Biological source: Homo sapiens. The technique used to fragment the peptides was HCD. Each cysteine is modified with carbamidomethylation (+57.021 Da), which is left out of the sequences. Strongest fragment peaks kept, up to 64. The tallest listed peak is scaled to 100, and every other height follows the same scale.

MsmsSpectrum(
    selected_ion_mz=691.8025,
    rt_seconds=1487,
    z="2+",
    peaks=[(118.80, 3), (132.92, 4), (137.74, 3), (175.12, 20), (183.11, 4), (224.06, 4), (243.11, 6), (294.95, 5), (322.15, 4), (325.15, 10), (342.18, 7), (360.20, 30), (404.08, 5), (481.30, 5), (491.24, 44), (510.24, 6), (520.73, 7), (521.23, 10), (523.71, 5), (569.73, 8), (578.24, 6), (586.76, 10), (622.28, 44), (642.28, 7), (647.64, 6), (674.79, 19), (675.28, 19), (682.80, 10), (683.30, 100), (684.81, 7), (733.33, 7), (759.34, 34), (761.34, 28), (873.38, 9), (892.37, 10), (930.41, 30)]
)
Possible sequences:
1. [-17.0265]-QVNQGNHMMGQR: 99%
Modifications: cyclisation to pyroglutamate on the N-terminus; Calculated monoisotopic mass: 1381.5979 Da; Precursor mass error: -5.4 ppm; Explained intensity: 78%; Protein match: Protein SSXT (SS18, Q15532); Species: Homo sapiens
Peak assignments:
175.12 → y1
360.20 → y3
491.24 → y4
622.28 → y5
759.34 → y6
873.38 → y7
930.41 → y8
586.76 → y10^2
325.15 → b3
510.24 → b5
761.34 → b7
892.37 → b8
521.23 → y9-NH3^2
578.24 → y10-NH3^2
183.11 → a2
682.80 → parent-H2O^2
683.30 → parent-NH3^2
243.11 → internal NQ
342.18 → internal VNQ